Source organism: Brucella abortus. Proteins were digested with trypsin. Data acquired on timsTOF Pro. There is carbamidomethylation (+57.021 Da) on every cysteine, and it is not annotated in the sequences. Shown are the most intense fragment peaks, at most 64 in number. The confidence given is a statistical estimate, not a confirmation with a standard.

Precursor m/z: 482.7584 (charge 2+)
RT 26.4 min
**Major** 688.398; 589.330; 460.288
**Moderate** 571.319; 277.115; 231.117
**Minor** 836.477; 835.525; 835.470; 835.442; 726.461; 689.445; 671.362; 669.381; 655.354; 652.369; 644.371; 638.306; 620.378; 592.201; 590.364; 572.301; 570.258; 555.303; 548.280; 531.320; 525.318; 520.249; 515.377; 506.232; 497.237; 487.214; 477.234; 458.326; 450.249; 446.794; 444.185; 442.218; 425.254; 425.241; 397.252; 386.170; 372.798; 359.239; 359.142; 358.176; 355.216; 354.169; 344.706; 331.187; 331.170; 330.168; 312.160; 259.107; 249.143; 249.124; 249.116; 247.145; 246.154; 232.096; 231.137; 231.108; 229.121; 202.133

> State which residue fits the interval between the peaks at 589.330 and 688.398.
It works out to 99.068, which fits valine (V) (residue mass 99.068).

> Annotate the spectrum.
y2 +AR: 246.15
y3 +L: 359.24
y4 +T: 460.29
y5 +E: 589.33
y6 +V: 688.40
y6 2+: 344.71
y7 +F: 835.47
b2 +EF: 277.12
y5-H2O: 571.32
y5-NH3: 572.30
y6-NH3: 671.36
b2-H2O: 259.11
b3-H2O: 358.18
b4-H2O: 487.21
a2: 249.12
FV internal: 247.15
VET internal: 330.17
FVET internal: 477.23

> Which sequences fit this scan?
1. EFVETLAR [very strong, 99%]

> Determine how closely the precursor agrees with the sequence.
Theory gives m/z 482.7585; the error is then -0.3 ppm.

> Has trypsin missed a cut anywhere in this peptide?
It has none.

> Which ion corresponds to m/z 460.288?
For m/z 460.288, the assignment is y4: the last 4 residues (TLAR), charge 1+.

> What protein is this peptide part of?
2-dehydro-3-deoxyphosphooctonate aldolase (kdsA, Q57D06), residues 219 to 226.